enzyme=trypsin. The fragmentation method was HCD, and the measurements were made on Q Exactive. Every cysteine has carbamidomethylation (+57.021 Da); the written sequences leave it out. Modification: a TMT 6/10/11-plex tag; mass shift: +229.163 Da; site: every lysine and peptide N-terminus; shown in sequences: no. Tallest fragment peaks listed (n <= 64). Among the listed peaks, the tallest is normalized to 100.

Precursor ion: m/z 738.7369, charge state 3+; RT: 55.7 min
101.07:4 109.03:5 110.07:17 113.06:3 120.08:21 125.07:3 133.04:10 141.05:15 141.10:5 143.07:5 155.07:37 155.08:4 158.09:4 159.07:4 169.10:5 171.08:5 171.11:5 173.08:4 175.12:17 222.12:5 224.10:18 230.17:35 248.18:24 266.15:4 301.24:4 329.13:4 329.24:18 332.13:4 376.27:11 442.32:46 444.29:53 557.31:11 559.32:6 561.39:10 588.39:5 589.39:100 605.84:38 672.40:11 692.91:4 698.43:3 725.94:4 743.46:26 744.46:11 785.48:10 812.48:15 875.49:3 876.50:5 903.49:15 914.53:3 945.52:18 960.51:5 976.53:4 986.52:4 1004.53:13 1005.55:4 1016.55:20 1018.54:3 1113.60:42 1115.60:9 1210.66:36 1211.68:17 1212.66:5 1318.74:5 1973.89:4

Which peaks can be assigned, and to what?
120.08: immonium F | 133.04: immonium C(cam) | 141.10: int. PA-CO | 155.08: int. PG | 158.09: y1-NH3 | 169.10: int. PA | 171.11: int. GL | 175.12: y1 | 230.17: whole tag | 266.15: int. PPA | 301.24: a1 | 329.13: int. PAC | 329.24: b1 | 442.32: b2 | 444.29: y4 | 557.31: y10²⁺ | 559.32: y5 | 561.39: a3 | 589.39: b3 | 605.84: y11²⁺ | 672.40: y6 | 743.46: b5 | 785.48: y7 | 903.49: b6 | 945.52: y8 | 986.52: b7-H2O | 1004.53: b7 | 1016.55: y9 | 1113.60: y10 | 1210.66: y11

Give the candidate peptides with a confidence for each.
  VLFPGCTPPACLLDGLVR | 0.99

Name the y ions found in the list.
y1, y4, y5, y6, y7, y8, y9, y10 and y11.

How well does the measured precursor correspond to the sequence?
The calculated m/z is 738.7374, so the error is -0.7 ppm.

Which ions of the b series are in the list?
b1, b2, b3, b5, b6 and b7.

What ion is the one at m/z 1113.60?
What appears at m/z 1113.60 is y10, namely the last 10 residues (PACLLDGLVR), charge 1+.